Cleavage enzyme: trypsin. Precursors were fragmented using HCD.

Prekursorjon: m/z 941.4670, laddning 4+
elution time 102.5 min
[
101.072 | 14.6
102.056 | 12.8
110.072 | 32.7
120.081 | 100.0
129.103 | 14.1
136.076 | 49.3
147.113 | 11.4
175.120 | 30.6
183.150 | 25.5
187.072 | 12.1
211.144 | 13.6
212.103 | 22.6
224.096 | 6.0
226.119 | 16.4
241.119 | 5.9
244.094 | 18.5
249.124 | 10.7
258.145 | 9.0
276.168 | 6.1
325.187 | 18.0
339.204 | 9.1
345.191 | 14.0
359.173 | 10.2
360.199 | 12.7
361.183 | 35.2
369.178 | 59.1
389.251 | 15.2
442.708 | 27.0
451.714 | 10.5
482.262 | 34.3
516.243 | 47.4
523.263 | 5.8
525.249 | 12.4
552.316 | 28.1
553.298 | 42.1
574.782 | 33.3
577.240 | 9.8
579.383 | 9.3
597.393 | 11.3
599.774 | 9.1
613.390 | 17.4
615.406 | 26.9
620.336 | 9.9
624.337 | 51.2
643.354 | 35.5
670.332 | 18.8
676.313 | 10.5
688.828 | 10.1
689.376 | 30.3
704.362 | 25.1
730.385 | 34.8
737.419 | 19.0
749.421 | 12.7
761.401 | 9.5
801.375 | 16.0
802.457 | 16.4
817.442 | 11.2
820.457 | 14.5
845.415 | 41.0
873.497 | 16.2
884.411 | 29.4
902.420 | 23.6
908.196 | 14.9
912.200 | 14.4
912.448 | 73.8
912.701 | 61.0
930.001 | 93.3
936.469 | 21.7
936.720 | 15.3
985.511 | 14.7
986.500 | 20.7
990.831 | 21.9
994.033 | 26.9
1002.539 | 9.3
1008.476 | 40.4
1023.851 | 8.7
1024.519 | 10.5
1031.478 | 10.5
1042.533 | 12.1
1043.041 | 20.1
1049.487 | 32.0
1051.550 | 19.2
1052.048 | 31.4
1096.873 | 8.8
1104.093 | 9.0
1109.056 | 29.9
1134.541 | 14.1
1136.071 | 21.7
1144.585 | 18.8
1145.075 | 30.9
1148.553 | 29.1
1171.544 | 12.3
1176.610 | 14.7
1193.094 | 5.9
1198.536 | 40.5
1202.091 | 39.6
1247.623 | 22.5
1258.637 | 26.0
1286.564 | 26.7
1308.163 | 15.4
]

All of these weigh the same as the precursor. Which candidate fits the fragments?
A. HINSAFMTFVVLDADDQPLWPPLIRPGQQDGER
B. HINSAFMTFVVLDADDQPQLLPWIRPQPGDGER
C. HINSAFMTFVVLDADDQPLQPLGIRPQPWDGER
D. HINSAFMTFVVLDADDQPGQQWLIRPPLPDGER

Answer B: HINSAFMTFVVLDADDQPQLLPWIRPQPGDGER.

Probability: 90%
Interpreted peaks: y1 175.12, y3 361.18, y12++ 704.36, y14++ 817.44, y16++ 930.00, y16+++ 620.34, y17++ 994.03, y18++ 1051.55, y19++ 1109.06, y20++ 1144.59, y21++ 1202.09, y22++ 1258.64, y23++ 1308.16, b5 523.26, b6 670.33, b7 801.38, b8 902.42, b8++ 451.71, b9 1049.49, b9++ 525.25, b10 1148.55, b10++ 574.78, b11 1247.62, y17-NH3++ 985.51, y18-H2O++ 1042.53, y18-NH3++ 1043.04, y20-NH3++ 1136.07, y21-H2O++ 1193.09, b8-H2O 884.41, b8-H2O++ 442.71, b9-H2O 1031.48, b9-H2O++ 516.24, internal PQL 339.20, Q immonium 101.07, E immonium 102.06, H immonium 110.07, F immonium 120.08, y18++ iso1 1052.05